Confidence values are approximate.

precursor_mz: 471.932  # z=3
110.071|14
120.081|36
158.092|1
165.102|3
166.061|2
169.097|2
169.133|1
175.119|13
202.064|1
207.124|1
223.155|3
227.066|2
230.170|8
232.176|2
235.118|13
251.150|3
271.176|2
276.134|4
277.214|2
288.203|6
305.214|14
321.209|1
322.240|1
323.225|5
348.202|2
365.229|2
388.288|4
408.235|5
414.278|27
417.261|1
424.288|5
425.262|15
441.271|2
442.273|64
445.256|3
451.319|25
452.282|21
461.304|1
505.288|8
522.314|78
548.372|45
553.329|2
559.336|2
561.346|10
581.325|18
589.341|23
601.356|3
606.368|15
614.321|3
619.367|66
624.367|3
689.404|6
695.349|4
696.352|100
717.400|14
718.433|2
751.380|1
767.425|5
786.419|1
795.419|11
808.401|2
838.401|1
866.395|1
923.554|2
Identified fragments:
y1	175.12
y2	288.20
y3	425.26
y4	522.31
y5	619.37
y6	718.43
b1	452.28
b2	581.33
b3	696.35
b4	795.42
y1-17	158.09
y2-17	271.18
y3-17	408.24
y4-17	505.29
a1	424.29
a2	553.33
a4	767.43
int. PH-28	207.12
int. HI-28	223.16
int. PH	235.12
int. HI	251.15
int. PHI	348.20
int. PPHI	445.26
imm(H)	110.07
imm(F)	120.08
cleaved tag	305.21
Likeliest peptide: [TMTpro]-FEDVPPHIR
Estimated confidence: firm, 99%
Chemical formula: C59[13C]7H101N15[15N]2O17; Calculated monoisotopic mass: 1412.7737 Da; Intensity explained: 60%; Bonds covered: 8 of 8; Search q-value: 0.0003; Protein match: Neutrophilic granule protein (Ngp, O08692); Order taken from the database: none

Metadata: The sample derives from Mus musculus. Sample details: strain: C57BL/6J; genotype: wild type; mixed in run: ages 6, 15, 24 and 30 months. Peptides were produced with trypsin as the protease. Mass spectrometer: Orbitrap Fusion Lumos.